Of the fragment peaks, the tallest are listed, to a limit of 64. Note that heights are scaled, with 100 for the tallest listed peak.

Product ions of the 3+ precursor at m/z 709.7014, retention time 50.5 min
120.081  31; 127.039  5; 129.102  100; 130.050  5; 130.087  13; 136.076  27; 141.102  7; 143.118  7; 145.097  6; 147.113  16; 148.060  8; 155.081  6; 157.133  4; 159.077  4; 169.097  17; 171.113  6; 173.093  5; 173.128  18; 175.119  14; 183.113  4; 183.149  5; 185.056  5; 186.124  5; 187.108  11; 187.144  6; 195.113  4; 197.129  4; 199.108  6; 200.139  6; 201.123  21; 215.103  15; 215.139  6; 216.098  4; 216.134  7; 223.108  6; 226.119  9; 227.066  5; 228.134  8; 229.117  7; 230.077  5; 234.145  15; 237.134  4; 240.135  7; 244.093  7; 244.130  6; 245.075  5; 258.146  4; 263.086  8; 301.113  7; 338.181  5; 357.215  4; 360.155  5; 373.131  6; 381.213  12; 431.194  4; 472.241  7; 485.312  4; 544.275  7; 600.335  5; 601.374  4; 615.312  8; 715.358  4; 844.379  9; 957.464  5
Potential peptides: {"VDISGVKIDDKINDAYFSK": 0.99}
Elemental formula: C95H151N23O32; Calculated monoisotopic mass: 2126.0895 Da; Error: -3.4 ppm; Share of listed intensity explained: 53%; Cleavages seen: 9 of 18; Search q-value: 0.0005; Measured neutral mass: 2126.082 Da
Annotation:
m/z 120.081: Imm-F
m/z 129.102: y1-18
m/z 130.087: y1-17
m/z 136.076: Imm-Y
m/z 147.113: y1
m/z 187.108: a2
m/z 215.103: b2
m/z 216.134: y2-18
m/z 226.119: SGV-18 internal
m/z 234.145: y2
m/z 240.135: ISG-18 internal
m/z 244.130: SGV internal
m/z 258.146: ISG internal
m/z 301.113: NDA internal
m/z 357.215: KID internal
m/z 381.213: y3
m/z 472.241: b5
m/z 544.275: y4
m/z 615.312: y5
m/z 844.379: y7
m/z 957.464: y8

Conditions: The proteins had been digested by trypsin. Spectra from Q Exactive, fragmentation method HCD.